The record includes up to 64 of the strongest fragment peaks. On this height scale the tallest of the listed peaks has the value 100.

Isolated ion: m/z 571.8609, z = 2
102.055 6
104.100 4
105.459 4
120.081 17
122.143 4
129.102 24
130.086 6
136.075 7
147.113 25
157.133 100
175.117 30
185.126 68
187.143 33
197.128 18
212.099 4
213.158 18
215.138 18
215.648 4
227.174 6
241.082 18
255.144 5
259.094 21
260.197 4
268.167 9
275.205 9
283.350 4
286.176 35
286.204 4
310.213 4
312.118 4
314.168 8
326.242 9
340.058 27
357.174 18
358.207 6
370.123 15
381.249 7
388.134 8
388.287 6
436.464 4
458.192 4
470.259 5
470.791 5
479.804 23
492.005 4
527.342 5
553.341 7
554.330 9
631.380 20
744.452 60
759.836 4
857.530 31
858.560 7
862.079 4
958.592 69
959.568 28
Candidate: ALTILNELKK
Conf.: confident, 99%
Modifications: none
Elemental formula: C52H95N13O15
Monoisotopic mass: 1141.7071 Da
Precursor error: +0.2 ppm
Bond coverage: 7 of 9
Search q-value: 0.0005
From protein: Putative adenine deaminase YerA (yerA, O34909)
Protein positions: 127-136
Species: Bacillus subtilis
Precursor neutral mass: 1141.707 Da
Fragment ions:
imm E: 102.055
y1-H2O+: 129.102
y1-NH3+: 130.086
y1+: 147.113
a2+: 157.133
b2+: 185.126
internal-LT-CO: 187.143
internal-LT-H2O: 197.128
internal-LT: 215.138
internal-IL: 227.174
b3-H2O+: 268.167
y2+: 275.205
b3+: 286.176
internal-LNE: 357.174
b4-H2O+: 381.249
y3+: 388.287
internal-ILNE: 470.259
y8-H2O++: 470.791
y8++: 479.804
y9-H2O++: 527.342
y5+: 631.380
y6+: 744.452
y7+: 857.530
y8+: 958.592

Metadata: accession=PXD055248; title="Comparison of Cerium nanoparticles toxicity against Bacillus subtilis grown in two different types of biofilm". The sample was obtained from Bacillus subtilis. The study compares the proteome of Bacillus subtilis grown in two biofilm modes, pellicle biofilm and swarming, and the bacterial response to cerium oxide and SiO2 nanoparticles at high and low concentrations in each mode. Shotgun proteomics was used to find differences linked to growth mode, such as sporulation, and to nanoparticle exposure, such as iron homeostasis. The sample: strain: NCIB3610. The digest was prepared with trypsin. Spectra from Q Exactive.